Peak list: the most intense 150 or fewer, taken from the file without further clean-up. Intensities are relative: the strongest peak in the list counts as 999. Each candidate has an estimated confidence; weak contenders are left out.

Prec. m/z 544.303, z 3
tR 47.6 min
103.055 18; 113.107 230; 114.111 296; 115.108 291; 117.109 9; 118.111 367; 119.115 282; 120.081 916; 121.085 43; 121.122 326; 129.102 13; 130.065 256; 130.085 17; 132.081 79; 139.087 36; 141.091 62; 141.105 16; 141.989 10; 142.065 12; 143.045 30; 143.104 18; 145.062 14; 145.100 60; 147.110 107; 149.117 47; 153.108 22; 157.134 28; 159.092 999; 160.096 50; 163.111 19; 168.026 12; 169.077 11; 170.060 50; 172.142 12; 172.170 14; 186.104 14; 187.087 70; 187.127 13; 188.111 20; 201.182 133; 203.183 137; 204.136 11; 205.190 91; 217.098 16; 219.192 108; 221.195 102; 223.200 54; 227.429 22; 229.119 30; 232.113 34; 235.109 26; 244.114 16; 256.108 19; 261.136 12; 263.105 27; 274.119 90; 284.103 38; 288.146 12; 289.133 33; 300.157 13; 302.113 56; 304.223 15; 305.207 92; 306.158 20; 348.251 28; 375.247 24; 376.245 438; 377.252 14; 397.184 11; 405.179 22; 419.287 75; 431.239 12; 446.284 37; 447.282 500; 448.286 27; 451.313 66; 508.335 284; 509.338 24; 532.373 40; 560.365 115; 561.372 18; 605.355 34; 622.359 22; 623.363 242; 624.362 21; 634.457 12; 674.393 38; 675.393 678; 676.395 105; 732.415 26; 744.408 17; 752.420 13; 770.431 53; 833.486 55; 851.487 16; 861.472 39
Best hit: [iTRAQ8plex]-AAIDWFDGK[iTRAQ8plex]
ID confidence: 99%
Chemical formula: C62[13C]14H115N17[15N]2O20 | Bonds covered: 8 of 8 | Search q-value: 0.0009 | Observed mass: 1629.887 Da
Peak annotations:
m/z 451.31: y1+
m/z 508.34: y2+
m/z 623.36: y3+
m/z 770.43: y4+
m/z 376.25: b1+
m/z 447.28: b2+
m/z 560.37: b3+
m/z 675.39: b4+
m/z 861.47: b5+
m/z 605.36: y3-H2O+
m/z 752.42: y4-H2O+
m/z 348.25: a1+
m/z 419.29: a2+
m/z 532.37: a3+
m/z 274.12: internal DW-CO
m/z 302.11: internal DW
m/z 159.09: Imm-W
m/z 113.11: reporter ion
m/z 114.11: reporter ion
m/z 115.11: reporter ion
m/z 117.11: reporter ion
m/z 118.11: reporter ion
m/z 119.12: reporter ion
m/z 121.12: reporter ion
m/z 160.10: Imm-W isotope
m/z 377.25: b1+ isotope
m/z 448.29: b2+ isotope
m/z 509.34: y2+ isotope
m/z 561.37: b3+ isotope
m/z 624.36: y3+ isotope
m/z 676.40: b4+ isotope

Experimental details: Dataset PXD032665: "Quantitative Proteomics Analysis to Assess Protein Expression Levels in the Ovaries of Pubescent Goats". Derived from Capra hircus. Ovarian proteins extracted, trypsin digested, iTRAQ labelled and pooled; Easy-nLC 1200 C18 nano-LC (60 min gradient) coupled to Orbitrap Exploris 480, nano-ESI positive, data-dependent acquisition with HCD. The sample: strain: Anhui white goat; material: ovary; itraq mix: prepubertal and pubertal ovaries. The digesting enzyme was trypsin.